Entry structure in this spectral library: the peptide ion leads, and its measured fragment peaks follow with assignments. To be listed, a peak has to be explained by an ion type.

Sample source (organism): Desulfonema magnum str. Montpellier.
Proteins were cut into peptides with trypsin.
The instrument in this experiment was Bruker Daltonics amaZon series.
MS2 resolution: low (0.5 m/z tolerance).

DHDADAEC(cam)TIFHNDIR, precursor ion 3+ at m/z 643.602
288.2 <25>[y2] 403.2 <2>[y3] 439.0 <5>[b4]
554.2 <2>[b5] 555.6 <2>[b10-H2O++] 588.3 <2>[y9++]
605.4 <11>[y15+++] 625.2 <2>[b6] 688.3 <6>[y11++]
706.8 <3>[b12++] 745.8 <4>[y12++] 781.5 <7>[y13++]
801.3 <4>[y6] 812.4 <11>[b14-H2O++] 838.9 <16>[y14++]
877.8 <5>[b15++] 1526.6 <8>[b13] 1641.6 <100>[b14]
How sure: firm, 99%